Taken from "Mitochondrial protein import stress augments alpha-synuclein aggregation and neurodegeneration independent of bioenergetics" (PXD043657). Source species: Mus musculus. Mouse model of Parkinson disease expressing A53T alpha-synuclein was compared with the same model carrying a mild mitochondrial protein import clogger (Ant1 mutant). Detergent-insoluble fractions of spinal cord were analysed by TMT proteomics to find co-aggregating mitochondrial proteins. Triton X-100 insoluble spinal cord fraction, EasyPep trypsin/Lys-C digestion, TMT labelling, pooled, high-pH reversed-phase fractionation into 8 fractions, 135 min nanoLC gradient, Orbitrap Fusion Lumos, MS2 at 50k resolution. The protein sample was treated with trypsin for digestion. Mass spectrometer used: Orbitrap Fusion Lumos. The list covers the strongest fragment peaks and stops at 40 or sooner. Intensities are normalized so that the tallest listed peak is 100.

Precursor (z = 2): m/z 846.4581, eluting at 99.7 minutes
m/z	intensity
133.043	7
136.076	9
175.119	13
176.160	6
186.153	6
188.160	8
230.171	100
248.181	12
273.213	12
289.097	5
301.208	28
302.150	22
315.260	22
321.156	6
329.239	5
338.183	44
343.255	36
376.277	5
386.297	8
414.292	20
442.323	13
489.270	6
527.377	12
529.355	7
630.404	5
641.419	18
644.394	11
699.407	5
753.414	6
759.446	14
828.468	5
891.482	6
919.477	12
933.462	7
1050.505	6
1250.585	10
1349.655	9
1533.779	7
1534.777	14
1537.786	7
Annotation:
302.150 → y2 +PW
933.462 → y7
1250.585 → y10 +STE
1349.655 → y11 +V
343.255 → b1 +[+229.1629]-L
442.323 → b2 +V
529.355 → b3 +S
630.404 → b4 +T
759.446 → b5 +E
919.477 → b6 +C[+57.0215]
315.260 → a1
891.482 → a6
133.043 → Imm-C(cam)
230.171 → whole tag
Rank 1: [+229.1629]-LVSTEC[+57.0215]LTTRPW (0.99)
Chemical formula: C72[13C]4H123N18[15N]O22S; Mass error: +6.0 ppm; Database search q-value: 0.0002; Protein: C-type lectin domain family 2 member L (Clec2l, P0C7M9); Organism: Mus musculus